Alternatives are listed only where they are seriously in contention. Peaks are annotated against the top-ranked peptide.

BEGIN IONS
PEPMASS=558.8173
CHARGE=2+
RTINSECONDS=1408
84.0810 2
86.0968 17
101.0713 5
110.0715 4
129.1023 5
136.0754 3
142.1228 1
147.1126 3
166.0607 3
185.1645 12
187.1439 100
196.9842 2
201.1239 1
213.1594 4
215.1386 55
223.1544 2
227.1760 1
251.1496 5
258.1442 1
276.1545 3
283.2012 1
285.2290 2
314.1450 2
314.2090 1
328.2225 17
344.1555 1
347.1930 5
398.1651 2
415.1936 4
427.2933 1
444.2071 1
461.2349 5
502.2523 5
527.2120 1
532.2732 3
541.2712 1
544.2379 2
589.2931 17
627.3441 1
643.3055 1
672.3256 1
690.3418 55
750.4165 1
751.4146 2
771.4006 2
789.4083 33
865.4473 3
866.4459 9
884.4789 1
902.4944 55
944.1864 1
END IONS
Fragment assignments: [(84.0810, "immonium K-NH3"), (86.0968, "immonium L/I"), (129.1023, "y1-H2O+"), (147.1126, "y1+"), (185.1645, "internal-LV-CO"), (187.1439, "a2+"), (201.1239, "internal-VT"), (213.1594, "internal-LV"), (215.1386, "b2+"), (227.1760, "internal-IL"), (258.1442, "y2-H2O+"), (276.1545, "y2+"), (314.1450, "internal-GANA"), (314.2090, "internal-LVT"), (328.2225, "b3+"), (344.1555, "internal-TGAN"), (347.1930, "y3+"), (427.2933, "b4+"), (444.2071, "y4-NH3+"), (461.2349, "y4+"), (532.2732, "y5+"), (589.2931, "y6+"), (672.3256, "y7-H2O+"), (690.3418, "y7+"), (771.4006, "y8-H2O+"), (789.4083, "y8+"), (884.4789, "y9-H2O+"), (902.4944, "y9+")]
Call: TILVTGANAEK 99%
Molecular formula: C48H85N13O17
Calculated mass: 1115.6186 Da
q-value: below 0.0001
Measured neutral mass: 1115.620 Da
Stretches of unproven order: T1-I2

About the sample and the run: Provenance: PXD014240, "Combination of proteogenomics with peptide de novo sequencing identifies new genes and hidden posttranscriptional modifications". Origin (species): Sordaria macrospora. The proteins were cleaved with trypsin.